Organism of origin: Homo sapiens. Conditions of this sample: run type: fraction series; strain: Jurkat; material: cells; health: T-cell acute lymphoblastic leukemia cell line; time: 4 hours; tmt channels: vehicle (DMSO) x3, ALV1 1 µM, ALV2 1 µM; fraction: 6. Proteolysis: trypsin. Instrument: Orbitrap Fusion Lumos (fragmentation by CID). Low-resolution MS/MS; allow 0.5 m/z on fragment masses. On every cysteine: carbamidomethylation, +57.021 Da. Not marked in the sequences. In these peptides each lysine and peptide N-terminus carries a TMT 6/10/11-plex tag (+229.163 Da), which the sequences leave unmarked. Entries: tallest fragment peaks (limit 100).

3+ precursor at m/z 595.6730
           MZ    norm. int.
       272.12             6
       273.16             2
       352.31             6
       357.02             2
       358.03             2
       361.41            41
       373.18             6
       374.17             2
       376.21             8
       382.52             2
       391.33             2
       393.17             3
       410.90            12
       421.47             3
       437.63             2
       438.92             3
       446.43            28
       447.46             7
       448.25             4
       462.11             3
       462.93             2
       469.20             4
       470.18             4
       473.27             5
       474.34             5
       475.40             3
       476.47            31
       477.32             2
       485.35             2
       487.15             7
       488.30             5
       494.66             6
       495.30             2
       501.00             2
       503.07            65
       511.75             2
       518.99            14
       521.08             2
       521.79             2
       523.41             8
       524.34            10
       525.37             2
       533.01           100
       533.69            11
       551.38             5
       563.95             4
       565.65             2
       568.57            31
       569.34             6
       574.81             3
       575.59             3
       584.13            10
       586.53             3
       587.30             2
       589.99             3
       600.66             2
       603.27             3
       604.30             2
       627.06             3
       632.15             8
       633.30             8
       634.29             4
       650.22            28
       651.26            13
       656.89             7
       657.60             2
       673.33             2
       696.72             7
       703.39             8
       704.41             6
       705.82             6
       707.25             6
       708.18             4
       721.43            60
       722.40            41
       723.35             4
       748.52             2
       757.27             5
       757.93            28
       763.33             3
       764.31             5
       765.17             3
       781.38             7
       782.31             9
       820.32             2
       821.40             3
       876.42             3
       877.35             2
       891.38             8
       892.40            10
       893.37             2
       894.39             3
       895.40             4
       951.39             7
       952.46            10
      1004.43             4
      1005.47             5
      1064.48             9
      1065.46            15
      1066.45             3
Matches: {"YPLSGM[Oxidation]GLPTFK": "99%"}
Formula: C78[13C]8H135N15[15N]2O21S; Theoretical neutral mass: 1783.9948 Da; Precursor mass error: +1.3 ppm; Intensity explained: 35%; Bond coverage: 7 of 11; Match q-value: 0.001; Source protein: Alkyldihydroxyacetonephosphate synthase, peroxisomal (AGPS, O00116); Location: 118-129; Precursor neutral mass: 1783.997 Da
Peak annotations: [(361.41, "y4^2+"), (376.21, "y1"), (393.17, "b1"), (446.43, "y6^2+"), (476.47, "b7^2+"), (523.41, "y2"), (533.01, "b8^2+"), (603.27, "b3"), (721.43, "y4"), (891.38, "y6"), (894.39, "b6"), (951.39, "b7"), (1064.48, "b8")]